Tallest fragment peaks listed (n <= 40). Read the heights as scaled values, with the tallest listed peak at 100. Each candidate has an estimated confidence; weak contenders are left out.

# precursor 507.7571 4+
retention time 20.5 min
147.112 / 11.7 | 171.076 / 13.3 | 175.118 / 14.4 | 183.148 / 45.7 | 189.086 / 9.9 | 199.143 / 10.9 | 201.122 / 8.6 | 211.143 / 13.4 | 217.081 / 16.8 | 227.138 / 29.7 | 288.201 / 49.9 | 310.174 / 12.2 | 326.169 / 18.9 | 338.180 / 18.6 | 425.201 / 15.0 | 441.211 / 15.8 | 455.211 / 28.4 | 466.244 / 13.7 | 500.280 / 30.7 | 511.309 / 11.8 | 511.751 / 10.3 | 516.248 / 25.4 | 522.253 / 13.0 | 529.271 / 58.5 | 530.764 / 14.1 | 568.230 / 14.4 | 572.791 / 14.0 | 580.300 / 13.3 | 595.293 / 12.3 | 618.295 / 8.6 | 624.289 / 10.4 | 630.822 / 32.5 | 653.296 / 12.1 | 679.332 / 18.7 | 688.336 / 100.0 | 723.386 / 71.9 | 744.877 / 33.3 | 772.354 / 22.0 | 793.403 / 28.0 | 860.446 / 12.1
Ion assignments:
147.112,y1
511.309,y4
723.386,y6
860.446,y7
466.244,y8^2
530.764,y9^2
580.300,y10^2
630.822,y11^2
688.336,y12^2
744.877,y13^2
793.403,y14^2
529.271,y14^3
227.138,b2
201.122,y2-NH3
338.180,y3-NH3
679.332,y12-H2O^2
310.174,b3-H2O
425.201,b4-H2O
522.253,b5-H2O
199.143,a2
183.148,int(PI-CO)
189.086,int(TD-CO)
211.143,int(PI)
217.081,int(TD)
326.169,int(DPI)
Suggested sequence: [+27.9949]-VVTDPIDTVEAHPDRHAK (medium)

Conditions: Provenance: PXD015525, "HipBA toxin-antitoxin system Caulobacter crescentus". Species of origin: Caulobacter vibrioides NA1000. Cells lysed by pressure disruption, TCA/acetone protein precipitation, Lys-C/trypsin digestion, SCX fractionation, Fe-IMAC phosphopeptide enrichment; nano-LC C18 reversed phase, Q Exactive data-dependent MS/MS, positive mode. The proteins were cleaved with trypsin. Instrument used: Q Exactive. Fragmentation used: HCD.